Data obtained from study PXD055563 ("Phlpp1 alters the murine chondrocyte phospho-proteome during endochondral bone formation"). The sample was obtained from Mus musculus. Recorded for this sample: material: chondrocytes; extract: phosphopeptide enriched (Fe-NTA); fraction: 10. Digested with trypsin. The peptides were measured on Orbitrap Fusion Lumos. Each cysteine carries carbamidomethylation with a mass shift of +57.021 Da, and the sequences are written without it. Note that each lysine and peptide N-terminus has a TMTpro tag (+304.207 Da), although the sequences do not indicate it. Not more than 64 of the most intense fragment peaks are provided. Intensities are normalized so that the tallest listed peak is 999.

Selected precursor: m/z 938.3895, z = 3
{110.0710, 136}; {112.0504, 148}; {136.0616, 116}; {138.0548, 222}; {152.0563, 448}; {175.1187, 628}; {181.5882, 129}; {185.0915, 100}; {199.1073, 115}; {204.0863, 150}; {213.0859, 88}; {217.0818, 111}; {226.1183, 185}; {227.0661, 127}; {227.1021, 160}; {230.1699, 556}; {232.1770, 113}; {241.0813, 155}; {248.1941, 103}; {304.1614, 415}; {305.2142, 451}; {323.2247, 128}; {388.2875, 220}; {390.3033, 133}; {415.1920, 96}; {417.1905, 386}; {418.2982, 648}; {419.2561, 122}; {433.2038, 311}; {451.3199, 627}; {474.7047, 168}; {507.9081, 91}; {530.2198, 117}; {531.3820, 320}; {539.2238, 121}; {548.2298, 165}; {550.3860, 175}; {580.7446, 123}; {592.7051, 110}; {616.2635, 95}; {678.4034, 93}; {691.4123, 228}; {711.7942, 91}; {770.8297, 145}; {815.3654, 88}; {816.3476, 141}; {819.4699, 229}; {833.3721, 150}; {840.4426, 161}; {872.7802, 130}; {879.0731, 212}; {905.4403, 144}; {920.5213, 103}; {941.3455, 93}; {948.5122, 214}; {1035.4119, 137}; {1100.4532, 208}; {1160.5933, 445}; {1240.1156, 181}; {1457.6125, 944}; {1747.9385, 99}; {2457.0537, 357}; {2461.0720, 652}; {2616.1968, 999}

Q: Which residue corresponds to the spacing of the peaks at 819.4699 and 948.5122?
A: The residue matching the gap of 129.0423 is glutamate (E), residue mass 129.0426.

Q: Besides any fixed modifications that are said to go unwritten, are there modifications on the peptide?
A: Yes, namely phosphorylation on T7 and phosphorylation on T11.

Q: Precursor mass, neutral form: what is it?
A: 2812.147 Da [(m/z − 1.00728) × 3].

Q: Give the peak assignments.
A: y1 at 175.12 | internal PE-CO at 199.11 | internal PE at 227.10 | y2 at 304.16 | intact tag at 305.21 | a1 at 390.30 | y3-H2O at 415.19 | y6^2+ at 417.19 | b1 at 418.30 | y3 at 433.20 | y7^2+ at 474.70 | y4-H2O at 530.22 | b2 at 531.38 | y8^2+ at 539.22 | y4 at 548.23 | y9-H3PO4^2+ at 580.74 | y10-H3PO4^2+ at 616.26 | b3 at 691.41 | y6-H2O at 815.37 | y6-NH3 at 816.35 | b4 at 819.47 | y6 at 833.37 | a5 at 920.52 | b5 at 948.51 | b7-H3PO4 at 1160.59 | y12-H3PO4 at 1457.61

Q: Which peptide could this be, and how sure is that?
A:
- LLCQEET[Phospho]PEAT[Phospho]EDERDEER - 0.99

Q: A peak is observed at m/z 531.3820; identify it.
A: Peak m/z 531.3820 -> b2: the first 2 residues (LL), charge 1+.

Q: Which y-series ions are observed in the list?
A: y1, y2, y3, y4, y6, y7 and y8.

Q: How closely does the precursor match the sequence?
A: Against the calculated m/z of 938.3897, the error is -0.2 ppm.